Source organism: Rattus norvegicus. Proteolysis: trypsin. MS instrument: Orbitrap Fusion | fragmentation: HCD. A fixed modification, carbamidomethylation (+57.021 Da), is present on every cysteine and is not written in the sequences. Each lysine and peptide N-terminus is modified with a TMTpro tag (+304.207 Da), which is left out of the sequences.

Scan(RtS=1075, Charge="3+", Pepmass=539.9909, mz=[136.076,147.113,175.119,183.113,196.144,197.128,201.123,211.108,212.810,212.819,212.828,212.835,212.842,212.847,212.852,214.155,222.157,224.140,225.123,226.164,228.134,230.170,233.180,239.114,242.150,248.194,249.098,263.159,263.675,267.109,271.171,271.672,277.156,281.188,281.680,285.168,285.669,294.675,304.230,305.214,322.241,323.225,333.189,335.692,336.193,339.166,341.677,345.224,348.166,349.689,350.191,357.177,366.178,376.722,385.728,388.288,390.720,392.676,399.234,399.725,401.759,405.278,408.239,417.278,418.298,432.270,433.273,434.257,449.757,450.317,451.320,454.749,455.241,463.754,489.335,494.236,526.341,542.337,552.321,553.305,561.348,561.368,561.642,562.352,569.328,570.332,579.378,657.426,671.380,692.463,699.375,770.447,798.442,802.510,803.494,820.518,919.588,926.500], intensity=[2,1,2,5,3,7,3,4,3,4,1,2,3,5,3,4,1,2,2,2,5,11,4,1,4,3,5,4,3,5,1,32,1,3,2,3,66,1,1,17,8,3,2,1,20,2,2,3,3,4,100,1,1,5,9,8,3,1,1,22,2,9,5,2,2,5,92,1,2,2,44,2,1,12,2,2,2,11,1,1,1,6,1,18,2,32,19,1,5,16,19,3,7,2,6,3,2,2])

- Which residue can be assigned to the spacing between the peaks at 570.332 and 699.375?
  The peaks are 129.043 apart, matching glutamate (E) with residue mass 129.043.

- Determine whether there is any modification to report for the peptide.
  No, none to report.

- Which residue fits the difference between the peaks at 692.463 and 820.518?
  The gap amounts to 128.055; the matching residue is glutamine (Q) at residue mass 128.059.

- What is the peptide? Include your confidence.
    QHEVQLQK (99%)

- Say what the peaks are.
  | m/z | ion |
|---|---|
| 214.16 | int(QL-CO) |
| 226.16 | y1++ |
| 228.13 | int(VQ) |
| 239.11 | int(HE-CO) |
| 242.15 | int(QL) |
| 249.10 | int(HE-H2O) |
| 267.11 | int(HE) |
| 277.16 | b2-NH3++ |
| 281.68 | y2-NH3++ |
| 285.67 | b2++ |
| 305.21 | whole tag |
| 339.17 | int(EVQ-H2O) |
| 341.68 | b3-NH3++ |
| 348.17 | int(HEV-H2O) |
| 350.19 | b3++ |
| 357.18 | int(EVQ) |
| 366.18 | int(HEV) |
| 390.72 | b4-H2O++ |
| 399.73 | b4++ |
| 405.28 | a1 |
| 433.27 | b1 |
| 451.32 | y1 |
| 454.75 | b5-H2O++ |
| 455.24 | b5-NH3++ |
| 463.75 | b5++ |
| 494.24 | int(HEVQ) |
| 542.34 | a2 |
| 552.32 | b2-H2O |
| 553.31 | b2-NH3 |
| 561.37 | y2-H2O |
| 562.35 | y2-NH3 |
| 570.33 | b2 |
| 579.38 | y2 |
| 671.38 | a3 |
| 692.46 | y3 |
| 699.38 | b3 |
| 770.45 | a4 |
| 798.44 | b4 |
| 802.51 | y4-H2O |
| 803.49 | y4-NH3 |
| 820.52 | y4 |
| 919.59 | y5 |
| 926.50 | b5 |

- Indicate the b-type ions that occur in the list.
  b1, b2, b3, b4 and b5.

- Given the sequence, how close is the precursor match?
  Referenced to the computed m/z of 539.9905, the error is +0.8 ppm.